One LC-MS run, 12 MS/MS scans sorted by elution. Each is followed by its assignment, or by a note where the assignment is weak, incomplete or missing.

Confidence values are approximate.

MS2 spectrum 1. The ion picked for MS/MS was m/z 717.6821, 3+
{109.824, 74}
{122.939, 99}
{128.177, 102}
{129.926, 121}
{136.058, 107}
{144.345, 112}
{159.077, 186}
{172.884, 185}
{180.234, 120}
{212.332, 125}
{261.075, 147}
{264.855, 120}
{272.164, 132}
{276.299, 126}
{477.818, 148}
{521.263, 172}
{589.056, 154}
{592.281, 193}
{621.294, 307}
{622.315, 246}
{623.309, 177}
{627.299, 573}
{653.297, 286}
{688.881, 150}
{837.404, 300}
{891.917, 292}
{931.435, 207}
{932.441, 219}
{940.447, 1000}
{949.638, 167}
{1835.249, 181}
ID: TGLPPSRN(deam)STSSQSQTSTASR
Reliability: 45%
Alternative assignments: TGLPPSRNSTSSQ(deam)SQTSTASR [35%]; another sequence or form [20%]
The doubt is over which residue is modified.
Assigned peaks (first sequence): 940.447 -> y(18)^2+, 627.299 -> y(18)^3+, 837.404 -> y(8), 891.917 -> y(17)^2+, 622.315 -> y(6), 931.435 -> y(18)-H2O^2+, 159.077 -> b(2), 521.263 -> y(5), 272.164 -> b(3)

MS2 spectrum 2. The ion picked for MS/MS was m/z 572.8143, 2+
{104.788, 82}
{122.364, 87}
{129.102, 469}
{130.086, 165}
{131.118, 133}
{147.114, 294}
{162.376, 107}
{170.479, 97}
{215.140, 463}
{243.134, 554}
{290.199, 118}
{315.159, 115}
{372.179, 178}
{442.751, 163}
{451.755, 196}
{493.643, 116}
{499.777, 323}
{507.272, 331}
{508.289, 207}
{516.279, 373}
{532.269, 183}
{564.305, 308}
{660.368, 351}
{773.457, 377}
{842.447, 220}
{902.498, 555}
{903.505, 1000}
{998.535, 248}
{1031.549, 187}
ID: LEELKQQQ(deam)K
Reliability: 55%
Alternative assignments: LEELKQ(deam)QQK [25%]; LEELKQQ(deam)QK [20%]
The doubt is over which residue is modified.
Assigned peaks (first sequence): 902.498 -> y(7), 243.134 -> b(2), 129.102 -> y(1)-H2O, 215.140 -> a(2), 773.457 -> y(6), 516.279 -> y(8)^2+, 660.368 -> y(5), 507.272 -> y(8)-H2O^2+, 564.305 -> p-NH3^2+, 147.114 -> y(1), 998.535 -> b(8), 451.755 -> y(7)^2+, 1031.549 -> y(8), 532.269 -> y(4), 372.179 -> b(3), 130.086 -> y(1)-NH3, 442.751 -> y(7)-H2O^2+

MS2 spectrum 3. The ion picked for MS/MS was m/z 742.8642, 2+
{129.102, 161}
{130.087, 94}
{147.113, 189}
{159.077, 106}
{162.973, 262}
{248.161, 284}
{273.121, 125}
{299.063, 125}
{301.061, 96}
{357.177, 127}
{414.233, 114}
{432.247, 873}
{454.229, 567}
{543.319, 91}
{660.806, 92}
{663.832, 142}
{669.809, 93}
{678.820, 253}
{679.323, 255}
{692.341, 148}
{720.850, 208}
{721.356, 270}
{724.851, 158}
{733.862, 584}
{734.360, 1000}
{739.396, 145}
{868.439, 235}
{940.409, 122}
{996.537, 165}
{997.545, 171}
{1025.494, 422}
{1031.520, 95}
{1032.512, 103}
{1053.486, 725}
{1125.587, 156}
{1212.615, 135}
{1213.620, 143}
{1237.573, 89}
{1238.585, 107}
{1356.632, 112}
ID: TGNSEKETALPSTK, carrying a sodium ion in place of a proton (+21.982 Da) at an undetermined site
Reliability: 90%
Alternative assignments: -
Assigned peaks: 734.360 -> p-NH3^2+, 432.247 -> y(4), 1053.486 -> b(10), 733.862 -> p-H2O^2+, 1025.494 -> a(10), 248.161 -> y(2), 868.439 -> y(8), 147.113 -> y(1), 997.545 -> y(9) isotope, 996.537 -> y(9), 129.102 -> y(1)-H2O, 1125.587 -> y(10), 692.341 -> y(13)^2+, 1213.620 -> y(11) isotope, 663.832 -> y(12)^2+, 1212.615 -> y(11), 273.121 -> b(3), 940.409 -> b(9), 414.233 -> y(4)-H2O, 1238.585 -> b(12) isotope, 159.077 -> b(2), 130.087 -> y(1)-NH3, 669.809 -> b(13)^2+, 660.806 -> b(13)-H2O^2+, 1237.573 -> b(12)

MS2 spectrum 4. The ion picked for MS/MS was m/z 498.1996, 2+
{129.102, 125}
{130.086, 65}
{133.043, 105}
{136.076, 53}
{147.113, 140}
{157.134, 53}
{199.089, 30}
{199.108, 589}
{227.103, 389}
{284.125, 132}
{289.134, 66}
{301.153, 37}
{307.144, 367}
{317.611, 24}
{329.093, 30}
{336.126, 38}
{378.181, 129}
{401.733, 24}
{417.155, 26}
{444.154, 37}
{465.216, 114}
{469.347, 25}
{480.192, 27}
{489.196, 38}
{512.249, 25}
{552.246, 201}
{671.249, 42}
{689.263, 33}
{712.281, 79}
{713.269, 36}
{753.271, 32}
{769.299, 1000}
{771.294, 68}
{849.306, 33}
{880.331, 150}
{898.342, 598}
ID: PEGC(cam)SSAC(cam)K
Reliability: 99%
Alternative assignments: -
Mass error: -0.2 ppm | Intensity explained: 89% | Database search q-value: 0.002 | Termini: one end was not made by the enzyme
Assigned peaks: 769.299 -> y(7), 898.342 -> y(8), 199.108 -> a(2), 227.103 -> b(2), 307.144 -> y(2), 552.246 -> y(5), 880.331 -> y(8)-H2O, 147.113 -> y(1), 284.125 -> b(3), 378.181 -> y(3), 129.102 -> y(1)-H2O, 465.216 -> y(4), 133.043 -> imm C(cam), 712.281 -> y(6), 289.134 -> y(2)-H2O, 130.086 -> y(1)-NH3, 671.249 -> b(7)-H2O, 489.196 -> p-H2O^2+, 444.154 -> b(4), 689.263 -> b(7)

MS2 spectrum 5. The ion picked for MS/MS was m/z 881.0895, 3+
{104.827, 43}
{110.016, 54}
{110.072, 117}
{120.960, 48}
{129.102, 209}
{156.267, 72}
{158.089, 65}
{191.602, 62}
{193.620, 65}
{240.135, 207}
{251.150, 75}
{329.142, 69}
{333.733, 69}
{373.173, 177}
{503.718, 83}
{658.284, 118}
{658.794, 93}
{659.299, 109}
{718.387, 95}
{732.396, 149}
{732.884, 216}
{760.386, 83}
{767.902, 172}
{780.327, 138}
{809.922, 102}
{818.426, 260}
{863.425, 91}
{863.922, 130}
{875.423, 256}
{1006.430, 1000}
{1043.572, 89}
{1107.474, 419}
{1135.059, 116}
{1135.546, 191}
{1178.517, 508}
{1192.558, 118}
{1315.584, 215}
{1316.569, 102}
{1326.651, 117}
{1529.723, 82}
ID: KEN(deam)SGAAEKPVTIHATPEGTSEAC(cam)R
Reliability: 85%
Alternative assignments: another sequence or form [15%]
Mass error: +0.6 ppm | Intensity explained: 70% | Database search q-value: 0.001
Assigned peaks: 1006.430 -> y(9), 1178.517 -> y(11), 1107.474 -> y(10), 818.426 -> b(16)^2+, 875.423 -> p-NH3^3+, 1315.584 -> y(12), 240.135 -> b(2)-H2O, 373.173 -> b(3), 767.902 -> b(15)^2+, 780.327 -> y(7), 863.922 -> y(16)^2+ isotope, 1192.558 -> y(23)^2+, 658.284 -> y(12)^2+, 110.072 -> imm H, 1135.059 -> y(22)^2+, 659.299 -> b(7), 809.922 -> b(16)-NH3^2+, 863.425 -> y(16)^2+, 503.718 -> y(9)^2+, 1529.723 -> y(14), 251.150 -> int IH

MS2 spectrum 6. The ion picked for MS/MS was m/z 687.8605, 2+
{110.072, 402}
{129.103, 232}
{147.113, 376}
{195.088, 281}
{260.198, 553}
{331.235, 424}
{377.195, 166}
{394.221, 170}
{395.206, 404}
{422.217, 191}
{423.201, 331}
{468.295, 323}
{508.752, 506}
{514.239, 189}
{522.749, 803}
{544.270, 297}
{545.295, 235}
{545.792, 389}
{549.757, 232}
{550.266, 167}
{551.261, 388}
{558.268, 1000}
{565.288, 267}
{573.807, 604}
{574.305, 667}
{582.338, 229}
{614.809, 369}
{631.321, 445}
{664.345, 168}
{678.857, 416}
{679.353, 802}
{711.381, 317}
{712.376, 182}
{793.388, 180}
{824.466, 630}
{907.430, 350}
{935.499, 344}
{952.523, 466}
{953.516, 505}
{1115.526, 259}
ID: LN(deam)GHQLENHALK
Reliability: 99%
Alternative assignments: -
Mass error: +0.9 ppm | Intensity explained: 83%
Assigned peaks: 558.268 -> b(10)^2+, 522.749 -> b(9)^2+, 679.353 -> p-NH3^2+, 574.305 -> y(10)^2+ isotope, 824.466 -> y(7), 573.807 -> y(10)^2+, 260.198 -> y(2), 952.523 -> y(8), 631.321 -> y(11)^2+, 331.235 -> y(3), 678.857 -> p-H2O^2+, 395.206 -> a(4), 110.072 -> imm H, 551.261 -> b(5), 147.113 -> y(1), 614.809 -> b(11)^2+, 907.430 -> b(8), 935.499 -> y(8)-NH3, 423.201 -> b(4), 468.295 -> y(4), 711.381 -> y(6), 195.088 -> int GH, 565.288 -> y(10)-NH3^2+, 1115.526 -> b(10), 545.295 -> y(9)^2+, 129.103 -> y(1)-H2O, 549.757 -> b(10)-NH3^2+, 582.338 -> y(5), 514.239 -> b(9)-NH3^2+, 793.388 -> b(7), 664.345 -> b(6)

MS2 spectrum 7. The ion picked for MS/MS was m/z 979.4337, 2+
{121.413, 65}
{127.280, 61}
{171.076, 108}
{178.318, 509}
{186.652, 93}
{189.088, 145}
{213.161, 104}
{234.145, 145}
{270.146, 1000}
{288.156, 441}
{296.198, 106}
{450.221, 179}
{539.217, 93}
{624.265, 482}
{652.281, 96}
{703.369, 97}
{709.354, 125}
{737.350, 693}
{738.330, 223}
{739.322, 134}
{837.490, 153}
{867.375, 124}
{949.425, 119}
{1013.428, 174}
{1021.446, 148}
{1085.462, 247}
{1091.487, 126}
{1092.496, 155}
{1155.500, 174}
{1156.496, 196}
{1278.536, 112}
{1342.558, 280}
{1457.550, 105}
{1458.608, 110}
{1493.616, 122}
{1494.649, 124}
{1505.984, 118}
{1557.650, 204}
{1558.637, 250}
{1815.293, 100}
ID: STVLTNGEAAM(ox)QSSN(deam)SESK
Reliability: 90%
Alternative assignments: STVLTNGEAAM(ox)Q(deam)SSNSESK [5%]
The doubt is over which residue is modified.
Mass error: -2.7 ppm | Intensity explained: 48% | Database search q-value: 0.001
Assigned peaks (first sequence): 270.146 -> b(3)-H2O, 288.156 -> b(3), 1342.558 -> y(13), 1085.462 -> y(10), 1557.650 -> y(15), 1156.496 -> y(11), 450.221 -> y(4), 1092.496 -> b(11) isotope, 1021.446 -> y(10)-CH4SO, 189.088 -> b(2), 234.145 -> y(2), 739.322 -> y(7), 1091.487 -> b(11), 867.375 -> y(8), 171.076 -> b(2)-H2O, 213.161 -> int VL, 652.281 -> y(6)

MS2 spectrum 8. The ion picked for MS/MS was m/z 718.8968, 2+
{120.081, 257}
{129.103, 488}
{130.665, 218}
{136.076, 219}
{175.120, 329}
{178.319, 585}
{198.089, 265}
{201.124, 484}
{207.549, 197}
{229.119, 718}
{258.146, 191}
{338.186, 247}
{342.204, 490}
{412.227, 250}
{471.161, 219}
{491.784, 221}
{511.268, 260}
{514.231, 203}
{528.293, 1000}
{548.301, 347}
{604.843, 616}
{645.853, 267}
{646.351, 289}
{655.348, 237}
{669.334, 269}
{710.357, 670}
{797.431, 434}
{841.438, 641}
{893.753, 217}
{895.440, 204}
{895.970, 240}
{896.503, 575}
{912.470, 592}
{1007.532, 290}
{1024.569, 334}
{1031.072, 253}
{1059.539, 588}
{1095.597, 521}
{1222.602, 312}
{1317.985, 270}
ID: DILAQVKQ(deam)QHQK
Reliability: 55%
Alternative assignments: DILAQVKQQ(deam)HQK [40%]
The doubt is over which residue is modified.
Assigned peaks (first sequence): 229.119 -> b(2), 604.843 -> y(10)^2+, 896.503 -> y(7), 1095.597 -> y(9), 342.204 -> b(3), 129.103 -> y(1)-H2O, 201.124 -> a(2), 797.431 -> y(6), 548.301 -> y(9)^2+, 1007.532 -> y(8)-NH3, 646.351 -> b(11)^2+ isotope, 669.334 -> y(5), 645.853 -> b(11)^2+, 258.146 -> y(2)-NH3

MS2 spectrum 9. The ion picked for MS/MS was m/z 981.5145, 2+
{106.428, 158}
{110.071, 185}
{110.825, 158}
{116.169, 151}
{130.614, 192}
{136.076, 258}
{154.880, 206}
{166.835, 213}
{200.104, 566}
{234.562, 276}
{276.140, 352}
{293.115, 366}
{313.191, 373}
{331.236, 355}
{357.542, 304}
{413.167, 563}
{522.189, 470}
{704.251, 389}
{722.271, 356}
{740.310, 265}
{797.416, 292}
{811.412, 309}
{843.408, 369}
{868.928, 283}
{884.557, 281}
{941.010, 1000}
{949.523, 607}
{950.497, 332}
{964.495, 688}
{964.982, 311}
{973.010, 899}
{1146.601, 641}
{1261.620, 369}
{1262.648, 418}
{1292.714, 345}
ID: QAIM(ox)KLN(deam)GHQLENHALK
Reliability: 25%
Alternative assignments: another sequence or form [75%]
Assigned peaks: 973.010 -> p-NH3^2+, 1146.601 -> y(10), 949.523 -> p-CH4SO^2+, 200.104 -> b(2), 313.191 -> b(3), 1261.620 -> y(11), 843.408 -> b(15)-NH3^2+, 331.236 -> y(3), 110.071 -> imm H

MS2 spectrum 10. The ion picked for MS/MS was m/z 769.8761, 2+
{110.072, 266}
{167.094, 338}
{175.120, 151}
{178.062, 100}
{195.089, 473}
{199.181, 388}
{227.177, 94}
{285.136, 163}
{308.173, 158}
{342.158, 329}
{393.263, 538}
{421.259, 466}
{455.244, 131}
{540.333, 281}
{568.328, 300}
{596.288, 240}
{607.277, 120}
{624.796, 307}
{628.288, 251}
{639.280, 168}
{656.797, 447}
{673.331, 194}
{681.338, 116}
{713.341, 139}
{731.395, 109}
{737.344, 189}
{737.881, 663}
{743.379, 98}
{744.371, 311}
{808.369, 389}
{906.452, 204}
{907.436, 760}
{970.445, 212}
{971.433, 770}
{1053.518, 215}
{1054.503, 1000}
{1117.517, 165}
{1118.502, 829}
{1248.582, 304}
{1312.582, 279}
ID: IIGHFYASQM(ox)AQ(deam)R
Reliability: 50%
Alternative assignments: IIGHFYASQ(deam)M(ox)AQR [45%]
The doubt is over which residue is modified.
Assigned peaks (first sequence): 1054.503 -> y(9)-CH4SO, 1118.502 -> y(9), 971.433 -> y(8), 907.436 -> y(8)-CH4SO, 737.881 -> p-CH4SO^2+, 393.263 -> a(4), 421.259 -> b(4), 656.797 -> y(11)^2+, 808.369 -> y(7), 199.181 -> a(2), 342.158 -> int GHF, 744.371 -> y(7)-CH4SO, 624.796 -> y(11)-CH4SO^2+, 1248.582 -> y(11)-CH4SO, 568.328 -> b(5), 540.333 -> a(5), 1312.582 -> y(11), 110.072 -> imm H, 628.288 -> y(10)^2+, 596.288 -> y(10)-CH4SO^2+, 673.331 -> y(6)-CH4SO, 308.173 -> int IGH, 175.120 -> y(1), 713.341 -> y(12)^2+, 455.244 -> int IGHF, 681.338 -> y(12)-CH4SO^2+, 731.395 -> b(6), 227.177 -> b(2)

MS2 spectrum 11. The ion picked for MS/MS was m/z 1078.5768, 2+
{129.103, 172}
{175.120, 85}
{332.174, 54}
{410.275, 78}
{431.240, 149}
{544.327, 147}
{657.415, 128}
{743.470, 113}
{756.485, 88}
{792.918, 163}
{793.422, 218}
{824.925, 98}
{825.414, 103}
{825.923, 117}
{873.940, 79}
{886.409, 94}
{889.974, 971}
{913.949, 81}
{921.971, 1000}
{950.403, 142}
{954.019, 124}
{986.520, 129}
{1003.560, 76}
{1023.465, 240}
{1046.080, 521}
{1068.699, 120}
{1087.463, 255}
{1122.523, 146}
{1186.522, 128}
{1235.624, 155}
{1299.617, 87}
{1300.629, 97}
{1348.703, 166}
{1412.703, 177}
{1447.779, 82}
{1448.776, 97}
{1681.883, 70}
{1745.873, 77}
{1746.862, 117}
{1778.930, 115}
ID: ALKPPHVILVHGEQNEM(ox)AR isolated at M+1
Reliability: 99%
Alternative assignments: -
Intensity explained: 83% | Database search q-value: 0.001
Assigned peaks: 921.971 -> y(16)^2+, 889.974 -> y(16)-CH4SO^2+, 1046.080 -> p-CH4SO^2+, 1087.463 -> y(9), 1023.465 -> y(9)-CH4SO, 793.422 -> y(14)-CH4SO^2+ isotope, 1412.703 -> y(12), 1348.703 -> y(12)-CH4SO, 792.918 -> y(14)-CH4SO^2+, 1235.624 -> y(11)-CH4SO, 431.240 -> int PPHV, 544.327 -> int PPHVI, 950.403 -> y(8), 1186.522 -> y(10), 657.415 -> int PPHVIL, 1068.699 -> b(10), 1746.862 -> y(15) isotope, 1778.930 -> y(16)-CH4SO, 824.925 -> y(14)^2+, 1300.629 -> y(11) isotope, 1448.776 -> y(13)-CH4SO isotope, 886.409 -> y(8)-CH4SO, 1299.617 -> y(11), 175.120 -> y(1), 1447.779 -> y(13)-CH4SO, 410.275 -> b(4), 1745.873 -> y(15), 1681.883 -> y(15)-CH4SO, 332.174 -> int PPH

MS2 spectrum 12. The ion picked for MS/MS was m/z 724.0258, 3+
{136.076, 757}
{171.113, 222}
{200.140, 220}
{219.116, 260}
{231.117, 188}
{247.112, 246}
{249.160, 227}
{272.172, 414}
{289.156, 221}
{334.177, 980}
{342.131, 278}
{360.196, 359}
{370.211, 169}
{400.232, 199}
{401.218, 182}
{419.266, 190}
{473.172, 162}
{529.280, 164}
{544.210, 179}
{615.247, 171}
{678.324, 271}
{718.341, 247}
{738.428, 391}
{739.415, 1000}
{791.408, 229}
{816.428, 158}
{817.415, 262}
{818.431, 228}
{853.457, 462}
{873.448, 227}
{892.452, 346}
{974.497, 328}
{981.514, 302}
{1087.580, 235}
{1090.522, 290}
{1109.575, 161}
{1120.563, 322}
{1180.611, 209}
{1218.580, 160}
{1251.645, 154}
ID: VAYIPDEMAAQQNPLQ(deam)QPR
Reliability: 50%
Alternative assignments: VAYIPDEMAAQQNPLQQ(deam)PR [45%]
The doubt is over which residue is modified.
Assigned peaks (first sequence): 739.415 -> y(6), 334.177 -> b(3), 136.076 -> imm Y, 853.457 -> y(7), 272.172 -> y(2), 981.514 -> y(8), 342.131 -> int PDE, 171.113 -> b(2), 1180.611 -> y(10), 400.232 -> y(3), 544.210 -> int PDEMA, 615.247 -> int PDEMAA, 370.211 -> y(6)^2+, 529.280 -> y(4), 473.172 -> int PDEM, 1109.575 -> y(9), 1251.645 -> y(11)

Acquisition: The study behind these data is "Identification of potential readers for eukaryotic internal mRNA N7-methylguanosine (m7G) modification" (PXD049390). The origin of the sample is Homo sapiens. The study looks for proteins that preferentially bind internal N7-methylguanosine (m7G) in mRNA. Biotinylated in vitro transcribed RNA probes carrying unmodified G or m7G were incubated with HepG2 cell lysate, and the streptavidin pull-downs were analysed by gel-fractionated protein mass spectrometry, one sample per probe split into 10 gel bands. Recorded for this sample: strain: HepG2; material: cell lysate; extract: biotinylated RNA probe streptavidin pull-down; fraction: gel band 04. Proteins were cut into peptides with trypsin. The spectra were recorded on Orbitrap Fusion Lumos.